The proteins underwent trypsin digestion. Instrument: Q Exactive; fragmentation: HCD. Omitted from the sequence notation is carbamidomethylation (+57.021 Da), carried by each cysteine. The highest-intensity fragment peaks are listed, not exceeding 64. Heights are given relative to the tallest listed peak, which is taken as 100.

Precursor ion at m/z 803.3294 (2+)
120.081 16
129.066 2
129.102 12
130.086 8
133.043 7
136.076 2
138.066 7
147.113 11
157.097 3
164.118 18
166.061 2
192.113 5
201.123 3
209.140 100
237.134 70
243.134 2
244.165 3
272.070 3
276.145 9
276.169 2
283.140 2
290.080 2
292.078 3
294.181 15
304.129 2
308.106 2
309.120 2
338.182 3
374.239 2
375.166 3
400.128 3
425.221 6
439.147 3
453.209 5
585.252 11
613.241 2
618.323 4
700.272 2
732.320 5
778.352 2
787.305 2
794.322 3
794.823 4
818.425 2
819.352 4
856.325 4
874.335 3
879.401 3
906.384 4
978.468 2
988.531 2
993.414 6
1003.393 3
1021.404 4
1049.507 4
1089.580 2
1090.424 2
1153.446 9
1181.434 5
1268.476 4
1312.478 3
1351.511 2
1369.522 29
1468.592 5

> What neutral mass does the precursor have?
1604.644 Da, found by subtracting 1.00728 from the m/z and multiplying the difference by 2.

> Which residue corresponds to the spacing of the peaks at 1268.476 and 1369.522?
Between the peaks lies a gap of 101.046, matching threonine (T), for which the residue mass is 101.048.

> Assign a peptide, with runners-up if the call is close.
HVTDCSSSFCMFK
Match confidence: confident

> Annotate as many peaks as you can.
y1 +K (147.113), y2 +F (294.181), y3 +M (425.221), y4 +C (585.252), y5 +F (732.320), y6 +S (819.352), y7 +S (906.384), y8 +S (993.414), y9 +C (1153.446), y10 +D (1268.476), y11 +T (1369.522), y12 +V (1468.592), b2 +HV (237.134), b3 +T (338.182), b4 +D (453.209), b5 +C (613.241), b6 +S (700.272), b7 +S (787.305), b8 +S (874.335), b9 +F (1021.404), b10 +C (1181.434), b11 +M (1312.478), y1-H2O (129.102), y1-NH3 (130.086), y2-H2O (276.169), y11-H2O (1351.511), b8-H2O (856.325), b9-H2O (1003.393), a2 (209.140), prec-H2O++ (794.322), VT internal (201.123), CM internal (292.078), FC internal (308.106), FCM internal (439.147), immonium F (120.081), immonium C(cam) (133.043), prec-H2O++ iso1 (794.823)
Further peaks fit a co-eluting peptide: GVVGGSVAVTCPYNPK (2+), giving b2 (157.097), y2 (244.165), y5 (618.323), y6 (778.352), y7 (879.401), y8 (978.468), y9 (1049.507)